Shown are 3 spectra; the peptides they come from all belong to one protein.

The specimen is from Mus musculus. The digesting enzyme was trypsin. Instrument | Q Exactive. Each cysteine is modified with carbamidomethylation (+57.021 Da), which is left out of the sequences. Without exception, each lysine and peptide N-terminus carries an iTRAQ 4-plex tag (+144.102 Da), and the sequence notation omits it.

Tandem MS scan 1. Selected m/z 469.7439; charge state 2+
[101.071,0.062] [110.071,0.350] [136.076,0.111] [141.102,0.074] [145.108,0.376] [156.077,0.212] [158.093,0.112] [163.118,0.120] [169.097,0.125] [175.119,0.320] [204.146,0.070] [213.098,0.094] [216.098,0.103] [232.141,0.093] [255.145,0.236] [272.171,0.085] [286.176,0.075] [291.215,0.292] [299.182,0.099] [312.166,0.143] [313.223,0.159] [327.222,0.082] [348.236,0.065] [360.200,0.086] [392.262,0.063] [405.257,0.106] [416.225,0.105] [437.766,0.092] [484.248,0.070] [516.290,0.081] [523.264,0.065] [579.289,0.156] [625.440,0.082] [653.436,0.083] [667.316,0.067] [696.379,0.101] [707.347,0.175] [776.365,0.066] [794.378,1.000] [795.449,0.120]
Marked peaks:
175.119: y1
272.171: y2
416.225: y4
579.289: y5
707.347: y6
232.141: b1
360.200: b2
523.264: b3
667.316: b5
158.093: y1-NH3
255.145: y2-NH3
312.166: y3-NH3
204.146: a1
101.071: immonium Q
136.076: immonium Y
145.108: cleaved tag
Hits:
1. SQYSGPR: 98%

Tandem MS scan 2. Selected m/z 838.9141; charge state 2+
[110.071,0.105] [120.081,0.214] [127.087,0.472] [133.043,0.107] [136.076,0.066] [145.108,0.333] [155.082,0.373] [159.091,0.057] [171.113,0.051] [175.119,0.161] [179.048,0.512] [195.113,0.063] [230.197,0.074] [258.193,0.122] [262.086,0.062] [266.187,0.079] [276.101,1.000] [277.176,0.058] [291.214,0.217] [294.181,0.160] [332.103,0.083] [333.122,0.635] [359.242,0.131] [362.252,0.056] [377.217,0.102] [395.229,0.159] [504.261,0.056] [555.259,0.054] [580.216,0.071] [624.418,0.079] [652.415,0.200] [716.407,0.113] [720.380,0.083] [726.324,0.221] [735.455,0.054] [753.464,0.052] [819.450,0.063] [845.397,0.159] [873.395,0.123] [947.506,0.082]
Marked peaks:
179.048: y1
276.101: y2
333.122: y3
258.193: b1
359.242: b2
652.415: b5
753.464: b6
735.455: b6-H2O
230.197: a1
624.418: a5
127.087: internal GP-CO
155.082: internal GP
171.113: internal IG
195.113: internal PP
262.086: internal TC
294.181: internal PPV
332.103: internal CGN
395.229: internal TPPV
555.259: internal PPVTC
120.081: immonium F
133.043: immonium C(cam)
145.108: cleaved tag
Hits:
1. ITPPVTCGNFIGPC: 99%

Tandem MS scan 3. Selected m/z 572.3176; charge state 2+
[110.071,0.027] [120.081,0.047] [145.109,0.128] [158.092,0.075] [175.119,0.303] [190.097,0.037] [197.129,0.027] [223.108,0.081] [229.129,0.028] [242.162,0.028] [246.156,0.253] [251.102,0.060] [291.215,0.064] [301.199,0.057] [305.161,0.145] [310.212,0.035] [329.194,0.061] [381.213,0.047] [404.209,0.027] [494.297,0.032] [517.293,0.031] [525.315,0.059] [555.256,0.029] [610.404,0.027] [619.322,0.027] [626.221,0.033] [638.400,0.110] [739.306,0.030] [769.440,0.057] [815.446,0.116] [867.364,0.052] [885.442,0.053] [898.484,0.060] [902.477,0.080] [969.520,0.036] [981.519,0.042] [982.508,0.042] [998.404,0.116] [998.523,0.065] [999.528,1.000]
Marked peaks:
175.119: y1
246.156: y2
619.322: y5
815.446: y7
902.477: y8
242.162: b1
329.194: b2
525.315: b4
638.400: b5
769.440: b6
898.484: b7
969.520: b8
158.092: y1-NH3
229.129: y2-NH3
885.442: y8-NH3
301.199: a2
610.404: a5
310.212: internal PVL
145.109: cleaved tag
Hits:
1. PSPVLMEAR: 99%

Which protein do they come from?
Acrosin (Acr, P23578).

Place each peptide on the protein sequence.
ITPPVTCGNFIGPC (149-162), PSPVLMEAR (193-201), SQYSGPR (407-413).

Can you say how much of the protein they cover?
Coverage 7% (30/436 residues).